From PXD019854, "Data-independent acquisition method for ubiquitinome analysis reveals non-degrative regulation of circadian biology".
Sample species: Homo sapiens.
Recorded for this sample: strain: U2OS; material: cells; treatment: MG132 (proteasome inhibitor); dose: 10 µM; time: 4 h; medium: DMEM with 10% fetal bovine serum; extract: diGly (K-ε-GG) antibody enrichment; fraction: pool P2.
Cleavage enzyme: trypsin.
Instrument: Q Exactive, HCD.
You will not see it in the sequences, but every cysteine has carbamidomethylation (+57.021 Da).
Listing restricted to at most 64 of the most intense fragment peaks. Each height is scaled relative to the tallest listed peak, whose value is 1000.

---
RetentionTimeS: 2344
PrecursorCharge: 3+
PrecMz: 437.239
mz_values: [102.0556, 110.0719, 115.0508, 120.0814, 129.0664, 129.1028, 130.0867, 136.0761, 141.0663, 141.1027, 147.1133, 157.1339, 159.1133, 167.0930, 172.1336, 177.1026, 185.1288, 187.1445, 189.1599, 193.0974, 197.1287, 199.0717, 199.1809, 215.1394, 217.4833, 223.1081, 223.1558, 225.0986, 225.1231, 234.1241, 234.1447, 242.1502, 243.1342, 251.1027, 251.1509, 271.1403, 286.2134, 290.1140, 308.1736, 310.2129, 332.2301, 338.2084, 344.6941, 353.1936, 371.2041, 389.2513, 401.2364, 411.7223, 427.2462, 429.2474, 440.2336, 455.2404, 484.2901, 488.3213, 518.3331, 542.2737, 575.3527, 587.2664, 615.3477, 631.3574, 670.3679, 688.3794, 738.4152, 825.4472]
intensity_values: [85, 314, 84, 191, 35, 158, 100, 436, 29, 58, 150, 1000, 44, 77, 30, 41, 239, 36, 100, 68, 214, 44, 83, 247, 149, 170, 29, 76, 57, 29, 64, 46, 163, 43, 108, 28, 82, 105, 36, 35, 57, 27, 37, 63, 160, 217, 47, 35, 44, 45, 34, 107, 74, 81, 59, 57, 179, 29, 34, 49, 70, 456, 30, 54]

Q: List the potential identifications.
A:
1. ELIESYSVK(+114.04)K [0.99]

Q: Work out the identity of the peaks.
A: 147.1133 [y(1) +K], 389.2513 [y(2) +K(+114.04)], 488.3213 [y(3) +V], 575.3527 [y(4) +S], 738.4152 [y(5) +Y], 825.4472 [y(6) +S], 243.1342 [b(2) +EL], 129.1028 [y(1)-H2O], 130.0867 [y(1)-NH3], 225.1231 [b(2)-H2O], 338.2084 [b(3)-H2O], 102.0556 [a(1)], 215.1394 [a(2)], 429.2474 [internal SVK(+114.04)], 136.0761 [imm(Y)]
Probably mixed in: ALGFLHSK, charge 2, m/z 436.75; its peaks: 185.1288 [b(2)], 234.1447 [y(2)], 242.1502 [b(3)], 371.2041 [y(3)], 484.2901 [y(4)], 631.3574 [y(5)], 688.3794 [y(6)]